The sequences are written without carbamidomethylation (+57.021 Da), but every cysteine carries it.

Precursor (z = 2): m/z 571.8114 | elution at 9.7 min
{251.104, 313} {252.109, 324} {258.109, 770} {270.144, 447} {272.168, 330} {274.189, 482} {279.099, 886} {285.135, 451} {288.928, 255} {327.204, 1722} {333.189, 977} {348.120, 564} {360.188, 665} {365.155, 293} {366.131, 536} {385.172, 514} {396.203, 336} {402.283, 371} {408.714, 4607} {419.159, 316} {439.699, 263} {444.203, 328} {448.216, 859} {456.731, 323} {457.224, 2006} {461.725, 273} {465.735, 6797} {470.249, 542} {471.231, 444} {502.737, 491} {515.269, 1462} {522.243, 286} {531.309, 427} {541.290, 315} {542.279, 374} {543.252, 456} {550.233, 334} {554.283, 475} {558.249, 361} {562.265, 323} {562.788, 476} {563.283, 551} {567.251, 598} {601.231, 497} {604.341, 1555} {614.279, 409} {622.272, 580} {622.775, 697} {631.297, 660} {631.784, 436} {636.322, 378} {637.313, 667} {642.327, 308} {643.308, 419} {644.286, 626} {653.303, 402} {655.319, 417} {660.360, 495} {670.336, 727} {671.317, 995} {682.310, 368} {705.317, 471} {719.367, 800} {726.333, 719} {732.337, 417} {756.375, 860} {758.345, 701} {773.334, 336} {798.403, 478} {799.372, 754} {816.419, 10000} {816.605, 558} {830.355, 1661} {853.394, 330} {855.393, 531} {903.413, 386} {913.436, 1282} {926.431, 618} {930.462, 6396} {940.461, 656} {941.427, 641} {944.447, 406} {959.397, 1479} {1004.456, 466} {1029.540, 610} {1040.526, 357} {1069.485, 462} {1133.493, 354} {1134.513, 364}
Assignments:
y2: 274.19
b3: 327.20
y6^2+: 360.19
y3: 402.28
y7^2+: 408.71
y8-18^2+: 456.73
y8-17^2+: 457.22
y8^2+: 465.74
y9^2+: 515.27
y5: 604.34
y6: 719.37
y7-18: 798.40
y7: 816.42
y8-17: 913.44
y8: 930.46
y9: 1029.54
Candidate sequences:
  IVNPDSDKVR, secure
Modifications: none
Elemental formula: C48H83N15O17
Monoisotopic mass: 1141.6091 Da
Error: -0.8 ppm
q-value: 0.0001
Likely interfering peptide: TFTTQETM[Oxidation]TNAHSAR/3 at m/z 571.26, with y3 333.19, y4 470.25, y7 756.38, y8 903.41, y9 1004.46, y10 1133.49

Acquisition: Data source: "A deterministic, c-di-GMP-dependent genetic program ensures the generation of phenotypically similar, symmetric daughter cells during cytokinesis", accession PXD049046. Source species: Myxococcus xanthus. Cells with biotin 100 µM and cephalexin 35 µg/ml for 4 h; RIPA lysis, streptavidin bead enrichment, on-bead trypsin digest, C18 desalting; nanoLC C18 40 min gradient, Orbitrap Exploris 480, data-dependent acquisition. Recorded for this sample: material: cells; treatment: biotin 100 µM and cephalexin 35 µg/ml; time: 4 h; medium: 1% CTT liquid medium; extract: streptavidin enrichment of biotinylated proteins, on-bead tryptic digest. enzyme=trypsin. Acquisition details: instrument Orbitrap Exploris 480, fragmentation HCD.